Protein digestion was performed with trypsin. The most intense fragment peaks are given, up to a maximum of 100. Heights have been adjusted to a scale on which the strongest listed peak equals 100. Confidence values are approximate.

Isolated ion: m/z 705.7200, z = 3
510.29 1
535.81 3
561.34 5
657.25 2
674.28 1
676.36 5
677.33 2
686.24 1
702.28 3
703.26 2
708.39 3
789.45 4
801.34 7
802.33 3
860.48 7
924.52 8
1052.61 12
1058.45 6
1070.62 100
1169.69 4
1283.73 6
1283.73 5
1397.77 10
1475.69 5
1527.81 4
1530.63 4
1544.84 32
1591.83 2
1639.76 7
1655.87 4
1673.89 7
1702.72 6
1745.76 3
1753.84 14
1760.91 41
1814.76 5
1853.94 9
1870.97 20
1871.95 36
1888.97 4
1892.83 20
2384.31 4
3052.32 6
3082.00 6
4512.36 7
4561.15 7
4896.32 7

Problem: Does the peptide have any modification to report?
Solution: The answer is no.

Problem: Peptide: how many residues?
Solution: 19 amino acid residues.

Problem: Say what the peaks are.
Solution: 510.29 internal-PIALD, 535.81 y10++, 561.34 y5, 676.36 y6, 789.45 y7, 860.48 y8, 1052.61 y10-H2O, 1070.62 y10, 1169.69 y11, 1283.73 y12, 1397.77 y13, 1527.81 y14-NH3, 1544.84 y14, 1655.87 b15, 1673.89 y15, 1760.91 y16, 1870.97 y17-H2O, 1871.95 y17-NH3, 1888.97 y17

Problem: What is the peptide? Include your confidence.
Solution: LLQSEFNNVPIALDTANKK
Conf.: 99%

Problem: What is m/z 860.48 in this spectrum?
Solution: The peak at m/z 860.48 comes from y8, that is, the last 8 residues (ALDTANKK), charge 1+.

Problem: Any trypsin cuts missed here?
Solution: 1, namely after K18.

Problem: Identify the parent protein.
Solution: Bifunctional carbon monoxide dehydrogenase/acetyl-CoA synthase, methyltransferase subunit (CD630_07270, Q189S6), residues 66 to 84.